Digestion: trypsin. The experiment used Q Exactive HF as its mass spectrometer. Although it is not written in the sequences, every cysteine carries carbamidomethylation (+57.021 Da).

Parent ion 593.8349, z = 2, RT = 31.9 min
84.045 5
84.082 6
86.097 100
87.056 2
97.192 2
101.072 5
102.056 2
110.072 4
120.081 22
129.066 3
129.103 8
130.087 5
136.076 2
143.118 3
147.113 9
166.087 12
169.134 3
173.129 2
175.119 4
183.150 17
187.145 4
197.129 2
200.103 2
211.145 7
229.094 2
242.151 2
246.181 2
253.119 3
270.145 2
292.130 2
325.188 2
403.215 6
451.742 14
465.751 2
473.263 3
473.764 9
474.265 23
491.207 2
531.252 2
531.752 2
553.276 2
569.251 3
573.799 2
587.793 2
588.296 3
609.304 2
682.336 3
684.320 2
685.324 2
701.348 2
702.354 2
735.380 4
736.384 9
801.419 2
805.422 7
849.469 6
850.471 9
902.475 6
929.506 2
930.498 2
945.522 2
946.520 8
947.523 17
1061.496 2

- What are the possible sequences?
  AGIPLNNNFVK [confident]

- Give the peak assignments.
  147.113 = y1; 246.181 = y2; 735.380 = y6; 945.522 = y8; 473.263 = y8²⁺; 129.066 = b2; 242.151 = b3; 129.103 = y1-H2O; 130.087 = y1-NH3; 101.072 = a2; 325.188 = PLN internal; 553.276 = PLNNN internal; 84.082 = imm(K-NH3); 86.097 = imm(L/I); 87.056 = imm(N); 120.081 = imm(F)

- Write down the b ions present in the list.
  b2 and b3.

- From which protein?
  Glyceraldehyde-3-phosphate dehydrogenase (H8YU84, Locusta migratoria), residues 296 to 306.

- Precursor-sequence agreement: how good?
  Error in ppm: +3.9 (calculated m/z 593.8326).

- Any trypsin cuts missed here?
  No.